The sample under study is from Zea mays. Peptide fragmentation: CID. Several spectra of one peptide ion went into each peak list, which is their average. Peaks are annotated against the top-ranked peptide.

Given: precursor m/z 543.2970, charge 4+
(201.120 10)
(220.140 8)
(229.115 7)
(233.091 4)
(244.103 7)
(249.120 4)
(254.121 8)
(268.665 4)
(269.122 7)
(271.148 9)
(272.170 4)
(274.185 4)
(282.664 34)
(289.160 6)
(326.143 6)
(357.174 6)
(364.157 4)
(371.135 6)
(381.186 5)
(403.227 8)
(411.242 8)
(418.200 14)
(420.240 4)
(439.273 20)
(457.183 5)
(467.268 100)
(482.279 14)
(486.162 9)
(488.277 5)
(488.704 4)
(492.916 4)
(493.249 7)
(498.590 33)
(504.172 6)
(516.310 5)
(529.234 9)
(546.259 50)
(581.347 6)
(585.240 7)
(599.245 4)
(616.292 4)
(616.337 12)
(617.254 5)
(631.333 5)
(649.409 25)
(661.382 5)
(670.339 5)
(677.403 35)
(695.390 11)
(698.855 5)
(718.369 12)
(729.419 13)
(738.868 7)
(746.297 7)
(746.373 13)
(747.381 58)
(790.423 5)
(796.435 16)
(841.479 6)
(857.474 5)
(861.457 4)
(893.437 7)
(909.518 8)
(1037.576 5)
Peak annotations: 467.268 -> b4; 747.381 -> y14 2+; 677.403 -> b6; 282.664 -> b5 2+; 498.590 -> y14 3+; 649.409 -> a6; 439.273 -> a4; 796.435 -> y7; 482.279 -> y4; 695.390 -> y6; 271.148 -> b2; 254.121 -> b2-NH3; 411.242 -> y3; 909.518 -> y8; 738.868 -> y14-NH3 2+; 585.240 -> int. PGNGMQ; 269.122 -> int. PGN; 326.143 -> int. PGNG; 581.347 -> y5; 698.855 -> y13 2+; 1037.576 -> y9; 670.339 -> y12 2+; 457.183 -> int. PGNGM; 274.185 -> y2
Ranked matches:
1) NRPVPIPGNGMQLTNVAHVR (99%)
Modifications: none
Formula: C93H156N32O26S
Monoisotopic mass: 2169.1589 Da
Share of listed intensity explained: 58%
Backbone bonds with an ion: 14 of 19